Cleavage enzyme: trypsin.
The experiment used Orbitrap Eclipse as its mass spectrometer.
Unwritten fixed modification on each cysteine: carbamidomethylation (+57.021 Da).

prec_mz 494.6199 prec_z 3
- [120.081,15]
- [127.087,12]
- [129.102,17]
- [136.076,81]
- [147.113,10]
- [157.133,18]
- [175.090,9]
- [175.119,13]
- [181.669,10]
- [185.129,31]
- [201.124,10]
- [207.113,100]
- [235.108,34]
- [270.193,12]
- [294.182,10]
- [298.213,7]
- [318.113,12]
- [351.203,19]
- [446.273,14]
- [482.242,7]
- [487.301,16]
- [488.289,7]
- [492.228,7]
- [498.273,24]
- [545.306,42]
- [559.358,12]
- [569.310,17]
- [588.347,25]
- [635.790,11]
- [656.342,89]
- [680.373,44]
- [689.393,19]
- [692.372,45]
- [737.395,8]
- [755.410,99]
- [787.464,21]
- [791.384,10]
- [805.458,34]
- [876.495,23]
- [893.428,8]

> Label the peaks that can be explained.
175.12 [y1+], 487.30 [y4+], 588.35 [y5+], 689.39 [y6+], 270.19 [b2+], 680.37 [b6+], 127.09 [b2-NH3++], 876.50 [b8-H2O+]

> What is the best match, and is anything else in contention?
RLPPTDLTTAQLR
Conf.: near certain
Next best: none found
Further peaks fit a co-eluting peptide: AYVSAFGFK, 2+, precursor 495.26. Ions: 147.11 [y1+], 235.11 [b2+], 294.18 [y2+], 351.20 [y3+], 498.27 [y4+], 569.31 [y5+], 656.34 [y6+], 755.41 [y7+]